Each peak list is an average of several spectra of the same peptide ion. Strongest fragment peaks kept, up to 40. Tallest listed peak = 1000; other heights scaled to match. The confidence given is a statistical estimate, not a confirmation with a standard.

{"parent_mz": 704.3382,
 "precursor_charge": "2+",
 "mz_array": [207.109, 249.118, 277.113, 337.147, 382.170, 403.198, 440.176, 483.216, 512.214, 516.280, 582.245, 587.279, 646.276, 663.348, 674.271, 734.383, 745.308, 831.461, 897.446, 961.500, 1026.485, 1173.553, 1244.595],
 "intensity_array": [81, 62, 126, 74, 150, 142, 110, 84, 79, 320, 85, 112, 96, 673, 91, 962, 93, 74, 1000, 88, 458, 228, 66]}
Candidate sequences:
* YAFEYAFLNNR (99%)
Chemical formula: C67H90N16O18 | Order not fixed by the main ion series: N9-R11
Peak assignments: 207.109 is a2, 249.118 is FE-CO internal, 277.113 is FE internal, 382.170 is b3, 403.198 is y3, 440.176 is FEY internal, 516.280 is y4, 587.279 is y9 2+, 646.276 is a5, 663.348 is y5, 674.271 is b5, 734.383 is y6, 745.308 is b6, 897.446 is y7, 1026.485 is y8, 1173.553 is y9, 1244.595 is y10

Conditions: The material is from Zea mays. MS2 fragmentation method: CID.